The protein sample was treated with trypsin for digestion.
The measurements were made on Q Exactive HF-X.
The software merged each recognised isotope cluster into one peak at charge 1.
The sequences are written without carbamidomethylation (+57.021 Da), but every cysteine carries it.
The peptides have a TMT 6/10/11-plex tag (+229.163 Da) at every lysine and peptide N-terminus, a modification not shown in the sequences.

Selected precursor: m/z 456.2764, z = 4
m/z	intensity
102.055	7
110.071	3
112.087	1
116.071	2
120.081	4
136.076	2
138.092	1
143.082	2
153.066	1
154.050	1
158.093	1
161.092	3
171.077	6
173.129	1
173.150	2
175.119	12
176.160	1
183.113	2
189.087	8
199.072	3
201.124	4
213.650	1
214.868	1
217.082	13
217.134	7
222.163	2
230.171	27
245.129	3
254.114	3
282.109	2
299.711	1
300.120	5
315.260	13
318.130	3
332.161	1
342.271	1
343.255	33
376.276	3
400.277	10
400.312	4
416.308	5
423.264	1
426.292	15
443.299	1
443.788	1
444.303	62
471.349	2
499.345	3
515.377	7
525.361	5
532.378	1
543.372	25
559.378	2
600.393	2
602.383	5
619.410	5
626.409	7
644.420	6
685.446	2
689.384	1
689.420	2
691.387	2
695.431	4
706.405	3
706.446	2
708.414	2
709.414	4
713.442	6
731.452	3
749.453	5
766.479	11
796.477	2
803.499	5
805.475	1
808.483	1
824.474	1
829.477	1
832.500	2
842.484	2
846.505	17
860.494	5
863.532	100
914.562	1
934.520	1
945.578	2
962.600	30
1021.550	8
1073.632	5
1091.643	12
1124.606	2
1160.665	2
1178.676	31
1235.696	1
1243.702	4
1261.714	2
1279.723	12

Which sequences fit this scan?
{"ITVTSEVPFSKR": "confident, 99%"}

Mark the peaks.
102.055 E immonium, 112.087 R-NH3 immonium, 120.081 F immonium, 158.093 y1-NH3, 161.092 int TS-CO, 171.077 int TS-H2O, 173.129 int TV-CO, 175.119 y1, 183.113 int TV-H2O, 189.087 int TS, 199.072 int SE-H2O, 201.124 int TV, 217.082 int SE, 217.134 int PF-CO, 230.171 whole tag, 245.129 int PF, 300.120 int TSE-H2O, 315.260 a1, 318.130 int TSE, 332.161 int PFS, 343.255 b1, 416.308 a2, 423.264 y5-H2O++, 426.292 b2-H2O, 444.303 b2, 515.377 a3, 525.361 b3-H2O, 532.378 y2, 543.372 b3, 602.383 y3-NH3, 619.410 y3, 626.409 b4-H2O, 644.420 b4, 689.420 int PFSK, 713.442 b5-H2O, 731.452 b5, 749.453 y4-NH3, 766.479 y4, 832.500 a6, 842.484 b6-H2O, 846.505 y5-NH3, 860.494 b6, 863.532 y5, 945.578 y6-NH3, 962.600 y6, 1073.632 y7-H2O, 1091.643 y7, 1160.665 y8-H2O, 1178.676 y8, 1261.714 y9-H2O, 1279.723 y9

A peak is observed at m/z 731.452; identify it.
The signal at m/z 731.452 is annotated b5: the first 5 residues (ITVTS), charge 1+.

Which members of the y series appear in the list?
y1, y2, y3, y4, y5, y6, y7, y8 and y9.

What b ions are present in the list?
b1, b2, b3, b4, b5 and b6.

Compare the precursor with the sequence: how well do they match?
By calculation the m/z is 456.2764, which means an error of 0.0 ppm.